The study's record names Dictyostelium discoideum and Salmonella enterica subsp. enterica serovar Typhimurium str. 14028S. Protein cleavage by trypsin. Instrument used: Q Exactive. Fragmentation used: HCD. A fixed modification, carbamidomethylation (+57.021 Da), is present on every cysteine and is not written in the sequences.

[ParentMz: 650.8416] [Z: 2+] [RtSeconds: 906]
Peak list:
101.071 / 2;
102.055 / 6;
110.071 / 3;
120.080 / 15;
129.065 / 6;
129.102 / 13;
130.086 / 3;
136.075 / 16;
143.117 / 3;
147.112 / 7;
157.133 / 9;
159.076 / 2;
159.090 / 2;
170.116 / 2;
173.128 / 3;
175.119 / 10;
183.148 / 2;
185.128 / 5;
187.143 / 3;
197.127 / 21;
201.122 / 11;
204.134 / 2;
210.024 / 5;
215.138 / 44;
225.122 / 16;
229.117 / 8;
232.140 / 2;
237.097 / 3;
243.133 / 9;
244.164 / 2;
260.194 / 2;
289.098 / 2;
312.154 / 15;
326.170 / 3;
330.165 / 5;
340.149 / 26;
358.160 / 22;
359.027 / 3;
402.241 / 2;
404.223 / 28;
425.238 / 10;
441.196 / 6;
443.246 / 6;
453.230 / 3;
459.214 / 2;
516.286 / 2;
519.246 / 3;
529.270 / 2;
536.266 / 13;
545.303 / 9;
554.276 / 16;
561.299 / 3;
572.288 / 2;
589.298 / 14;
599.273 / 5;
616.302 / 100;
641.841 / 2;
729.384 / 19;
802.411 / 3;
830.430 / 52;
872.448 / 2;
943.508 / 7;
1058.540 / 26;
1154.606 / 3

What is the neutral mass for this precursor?
Taking the proton mass 1.00728 off the m/z and then multiplying by 2 gives 1299.669 Da.

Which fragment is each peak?
175.119: y1 | 232.140: y2 | 404.223: y4 | 519.246: y5 | 616.302: y6 | 729.384: y7 | 830.430: y8 | 943.508: y9 | 1058.540: y10 | 243.133: b2 | 358.160: b3 | 572.288: b5 | 599.273: y6-NH3 | 1154.606: y11-NH3 | 225.122: b2-H2O | 340.149: b3-H2O | 453.230: b4-H2O | 554.276: b5-H2O | 102.055: a1 | 215.138: a2 | 330.165: a3 | 641.841: precursor-H2O(2+) | 159.076: int. TG | 201.122: int. ID-CO | 229.117: int. ID | 326.170: int. IPD | 443.246: int. IDIT

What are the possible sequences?
  EIDITIPDATGR - secure, 99%